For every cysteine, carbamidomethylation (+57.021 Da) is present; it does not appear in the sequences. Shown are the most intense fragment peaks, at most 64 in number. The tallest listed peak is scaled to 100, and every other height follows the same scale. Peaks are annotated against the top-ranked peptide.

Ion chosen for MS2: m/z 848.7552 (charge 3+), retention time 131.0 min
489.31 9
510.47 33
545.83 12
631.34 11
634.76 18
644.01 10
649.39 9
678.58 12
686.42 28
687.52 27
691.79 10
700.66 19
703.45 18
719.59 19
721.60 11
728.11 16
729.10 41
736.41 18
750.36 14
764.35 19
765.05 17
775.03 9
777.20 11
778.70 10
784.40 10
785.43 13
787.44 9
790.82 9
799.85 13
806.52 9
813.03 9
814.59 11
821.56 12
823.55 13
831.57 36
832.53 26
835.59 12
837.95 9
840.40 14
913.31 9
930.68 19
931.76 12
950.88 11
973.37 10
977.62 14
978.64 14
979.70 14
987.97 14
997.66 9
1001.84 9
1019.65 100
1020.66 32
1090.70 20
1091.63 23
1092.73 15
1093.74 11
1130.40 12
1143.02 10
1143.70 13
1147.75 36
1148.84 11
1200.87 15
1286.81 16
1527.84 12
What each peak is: y6 (686.42), y8 +QY (977.62), y8++ (489.31), y9 +I (1090.70), y9++ (545.83), y13++ (790.82), y14++ +V (840.40), y20++ (1200.87), b7 (750.36), b13++ (728.11), b14++ +I (784.40), b17++ +QYP (978.64), y14-H2O++ or y7-H2O (831.57)
Candidate sequences:
  SGSKDFQDVVDLYIQYPDIVDK [0.90]
Elemental formula: C115H174N26O39 | Error: +0.2 ppm | Bond coverage: 8 of 21 | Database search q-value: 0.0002 | Protein's organism: Staphylococcus aureus | Precursor neutral mass: 2543.244 Da

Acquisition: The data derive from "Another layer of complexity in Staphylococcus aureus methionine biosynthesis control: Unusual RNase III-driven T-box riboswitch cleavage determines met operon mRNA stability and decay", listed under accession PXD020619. Organism: Staphylococcus aureus subsp. aureus str. Newman. Sample conditions: strain: Newman; material: cells; medium: chemically defined medium without methionine; treatment: methionine addition after methionine deprivation; dose: 10 mM methionine; time: 60 min after methionine addition; method: Orbitrap Elite, label-free. Digestion: trypsin. Fragment ions were generated by CID. Fragments were measured at unit resolution, so match them within 0.5 m/z.